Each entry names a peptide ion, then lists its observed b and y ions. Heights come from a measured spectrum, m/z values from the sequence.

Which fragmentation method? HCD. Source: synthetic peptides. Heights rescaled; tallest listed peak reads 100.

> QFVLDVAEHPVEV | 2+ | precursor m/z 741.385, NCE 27
118.086 : 13% = y(1); 276.134 : 55% = b(2); 375.203 : 53% = b(3); 443.250 : 58% = y(4); 580.309 : 18% = y(5); 682.846 : 25% = b(12) 2+; 709.352 : 23% = y(6); 780.389 : 82% = y(7); 879.457 : 49% = y(8); 994.484 : 100% = y(9)
1039.521 : 15% = b(9); 1107.568 : 83% = y(10); 1206.636 : 58% = y(11)

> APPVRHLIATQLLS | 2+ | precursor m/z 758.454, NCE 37
106.050 : 4% = y(1); 110.071 : 10% = imm. H; 169.097 : 81% = b(2); 219.134 : 17% = y(2); 266.150 : 10% = b(3); 386.235 : 77% = b(7) 2+; 442.777 : 100% = b(8) 2+; 478.295 : 68% = b(9) 2+; 521.319 : 24% = b(5); 528.819 : 51% = b(10) 2+
592.849 : 69% = b(11) 2+; 658.378 : 33% = b(6); 771.462 : 68% = b(7); 884.547 : 70% = b(8); 955.584 : 34% = b(9); 1056.631 : 26% = b(10); 1184.690 : 43% = b(11); 1347.811 : 31% = y(12)

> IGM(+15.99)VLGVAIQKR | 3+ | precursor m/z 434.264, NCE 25
171.113 : 10% = b(2); 175.119 : 3% = y(1); 216.140 : 1% = y(3) 2+; 272.682 : 2% = y(4) 2+; 303.214 : 2% = y(2); 308.200 : 6% = y(5) 2+; 318.148 : 6% = b(3); 357.735 : 2% = y(6) 2+; 386.245 : 11% = y(7) 2+; 417.217 : 5% = b(4)
431.272 : 9% = y(3); 442.787 : 20% = y(8) 2+; 492.322 : 21% = y(9) 2+; 530.301 : 1% = b(5); 544.357 : 8% = y(4); 565.839 : 26% = y(10) 2+; 587.322 : 4% = b(6); 594.350 : 100% = y(11) 2+; 615.394 : 16% = y(5); 686.391 : 2% = b(7)
714.462 : 3% = y(6); 757.428 : 2% = b(8); 771.484 : 19% = y(7); 884.568 : 7% = y(8); 983.636 : 3% = y(9)

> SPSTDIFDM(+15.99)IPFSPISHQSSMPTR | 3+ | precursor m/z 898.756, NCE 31
175.119 : 19% = y(1); 185.092 : 31% = b(2); 272.124 : 11% = b(3); 276.167 : 3% = y(2); 373.172 : 3% = b(4); 373.219 : 17% = y(3); 472.224 : 6% = y(8) 2+; 488.199 : 33% = b(5); 504.260 : 8% = y(4); 515.740 : 10% = y(9) 2+
591.292 : 9% = y(5); 601.283 : 17% = b(6); 620.809 : 40% = y(11) 2+; 664.325 : 29% = y(12) 2+; 678.324 : 29% = y(6); 737.859 : 5% = y(13) 2+; 748.351 : 7% = b(7); 786.385 : 100% = y(14) 2+; 806.383 : 34% = y(7); 842.927 : 10% = y(15) 2+
863.378 : 8% = b(8); 916.445 : 6% = y(16) 2+; 943.441 : 24% = y(8); 973.959 : 7% = y(17) 2+; 1010.414 : 6% = b(9); 1030.474 : 36% = y(9); 1047.493 : 11% = y(18) 2+; 1123.498 : 7% = b(10); 1143.557 : 5% = y(10); 1240.610 : 46% = y(11)
1255.588 : 6% = y(22) 2+; 1327.642 : 22% = y(12); 1474.711 : 9% = y(13); 1571.763 : 65% = y(14)

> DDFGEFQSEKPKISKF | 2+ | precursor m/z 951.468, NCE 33
166.086 : 3% = y(1); 231.061 : 34% = b(2); 294.181 : 45% = y(2); 378.130 : 40% = b(3); 381.213 : 62% = y(3); 435.151 : 53% = b(4); 494.297 : 20% = y(4); 564.194 : 56% = b(5); 622.392 : 8% = y(5); 669.874 : 16% = y(11) 2+
711.262 : 19% = b(6); 719.445 : 100% = y(6); 734.396 : 4% = y(12) 2+; 762.906 : 14% = y(13) 2+; 836.441 : 21% = y(14) 2+; 839.321 : 8% = b(7); 847.540 : 25% = y(7); 868.928 : 11% = b(15) 2+; 893.954 : 6% = y(15) 2+; 926.353 : 6% = b(8)
976.583 : 13% = y(8); 1063.615 : 35% = y(9); 1191.673 : 12% = y(10); 1338.742 : 14% = y(11); 1524.806 : 4% = y(13)

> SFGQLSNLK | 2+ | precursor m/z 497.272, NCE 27
147.113 : 3% = y(1); 235.108 : 26% = b(2); 260.197 : 3% = y(2); 292.129 : 4% = b(3); 351.711 : 1% = y(6) 2+; 374.240 : 3% = y(3); 380.222 : 1% = y(7) 2+; 420.188 : 3% = b(4); 453.756 : 6% = y(8) 2+; 461.272 : 15% = y(4)
533.272 : 1% = b(5); 574.356 : 22% = y(5); 620.304 : 1% = b(6); 702.414 : 8% = y(6); 759.436 : 100% = y(7); 847.431 : 1% = b(8); 906.504 : 2% = y(8)